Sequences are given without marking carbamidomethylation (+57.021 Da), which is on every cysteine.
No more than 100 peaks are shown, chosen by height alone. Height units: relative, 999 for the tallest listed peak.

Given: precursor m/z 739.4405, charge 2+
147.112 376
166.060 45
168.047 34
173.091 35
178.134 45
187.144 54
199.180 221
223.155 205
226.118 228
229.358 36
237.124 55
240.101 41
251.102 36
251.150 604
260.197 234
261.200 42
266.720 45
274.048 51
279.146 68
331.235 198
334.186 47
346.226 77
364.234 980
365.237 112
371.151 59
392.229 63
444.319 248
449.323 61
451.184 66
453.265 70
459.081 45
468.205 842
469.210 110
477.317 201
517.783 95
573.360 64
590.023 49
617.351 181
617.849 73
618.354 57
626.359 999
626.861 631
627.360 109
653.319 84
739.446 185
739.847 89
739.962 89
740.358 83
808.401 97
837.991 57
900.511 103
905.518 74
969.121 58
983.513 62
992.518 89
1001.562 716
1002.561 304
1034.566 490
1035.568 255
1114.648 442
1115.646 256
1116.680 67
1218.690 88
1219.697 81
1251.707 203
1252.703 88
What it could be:
* IIHLTQQAEIAIK [near certain, 99%]
Error: +0.0 ppm
Matched intensity: 76%
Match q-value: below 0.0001
Source protein: LysR family transcriptional regulator (B9G79_13235, A0A1Z3NAF6)
Protein positions: 72-84
Measured neutral mass: 1476.866 Da
Residues whose order the peaks leave open: Q6-A8
Peaks accounted for:
  147.112 y1
  199.180 a2
  223.155 IH-CO internal
  251.150 IH internal
  260.197 y2
  261.200 y2 iso1
  331.235 y3
  346.226 b3-H2O
  364.234 b3
  365.237 b3 iso1
  444.319 y4
  449.323 a4
  453.265 b8²⁺
  477.317 b4
  517.783 b9²⁺
  573.360 y5
  617.351 y11-H2O²⁺
  617.849 y11-H2O²⁺ iso1
  618.354 y11-H2O²⁺ iso2
  626.359 y11²⁺
  626.861 y11²⁺ iso1
  627.360 y11²⁺ iso2
  739.446 precursor²⁺
  900.511 y8
  905.518 b8
  1001.562 y9
  1002.561 y9 iso1
  1034.566 b9
  1035.568 b9 iso1
  1114.648 y10
  1115.646 y10 iso1
  1218.690 b11
  1219.697 b11 iso1
  1251.707 y11
  1252.703 y11 iso1

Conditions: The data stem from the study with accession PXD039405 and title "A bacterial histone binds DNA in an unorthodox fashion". Sample details: organism: Bdellovibrio bacteriovorus; material: cells; extract: whole cell extract; method: Q Exactive, HCD, 120 min gradient. Enzyme used for proteolysis: trypsin. Fragmented using HCD.